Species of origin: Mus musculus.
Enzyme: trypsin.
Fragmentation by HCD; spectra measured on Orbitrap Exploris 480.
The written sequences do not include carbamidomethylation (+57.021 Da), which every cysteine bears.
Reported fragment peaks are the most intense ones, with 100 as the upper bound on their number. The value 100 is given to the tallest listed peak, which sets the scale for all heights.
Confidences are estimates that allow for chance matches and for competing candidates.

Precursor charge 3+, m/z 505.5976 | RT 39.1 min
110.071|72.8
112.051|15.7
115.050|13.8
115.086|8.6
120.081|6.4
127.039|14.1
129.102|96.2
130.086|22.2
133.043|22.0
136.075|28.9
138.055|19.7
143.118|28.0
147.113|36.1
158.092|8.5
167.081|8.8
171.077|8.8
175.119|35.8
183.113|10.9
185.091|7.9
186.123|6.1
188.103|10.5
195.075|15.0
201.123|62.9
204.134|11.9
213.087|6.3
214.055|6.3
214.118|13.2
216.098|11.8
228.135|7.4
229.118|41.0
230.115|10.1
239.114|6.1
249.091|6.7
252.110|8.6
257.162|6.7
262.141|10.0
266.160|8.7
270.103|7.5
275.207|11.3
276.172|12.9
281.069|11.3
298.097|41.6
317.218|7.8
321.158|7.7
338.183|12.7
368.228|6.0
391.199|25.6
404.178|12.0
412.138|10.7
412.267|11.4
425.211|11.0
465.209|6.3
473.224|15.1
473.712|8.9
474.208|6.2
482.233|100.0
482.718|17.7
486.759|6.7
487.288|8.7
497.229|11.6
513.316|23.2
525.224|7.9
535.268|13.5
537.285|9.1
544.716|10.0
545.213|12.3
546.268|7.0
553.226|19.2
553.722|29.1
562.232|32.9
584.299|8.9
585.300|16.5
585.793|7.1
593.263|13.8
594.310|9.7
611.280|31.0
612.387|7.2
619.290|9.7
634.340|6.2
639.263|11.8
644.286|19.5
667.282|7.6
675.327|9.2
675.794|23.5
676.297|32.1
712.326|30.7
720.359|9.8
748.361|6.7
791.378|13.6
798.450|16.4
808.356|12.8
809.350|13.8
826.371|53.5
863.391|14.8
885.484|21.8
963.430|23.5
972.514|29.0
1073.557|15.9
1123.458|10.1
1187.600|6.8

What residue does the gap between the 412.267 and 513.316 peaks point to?
The distance between the peaks is 101.049, which fits the residue mass of threonine (T), 101.048.

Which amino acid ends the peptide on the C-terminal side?
Lysine, K.

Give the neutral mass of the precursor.
Applying (m/z − 1.00728) × 3 yields 1513.771 Da.

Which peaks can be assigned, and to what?
147.113 y1 +K, 275.207 y2 +K, 412.267 y3 +H, 513.316 y4 +T, 257.162 y4++, 612.387 y5 +V, 798.450 y7 +GE, 885.484 y8 +S, 972.514 y9 +S, 486.759 y9++, 1073.557 y10 +T, 537.285 y10++, 1187.600 y11 +N, 594.310 y11++, 229.118 b2 +VE, 129.102 y1-H2O, 130.086 y1-NH3, 585.300 y11-H2O++, 585.793 y11-NH3++, 425.211 b4-NH3, 201.123 a2, 338.183 int. VTH, 110.071 imm(H)

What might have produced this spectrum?
VEVNTSSGEVTHKK
Match confidence: secure
Alternative assignments: -

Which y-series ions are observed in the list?
y1, y2, y3, y4, y5, y7, y8, y9, y10 and y11.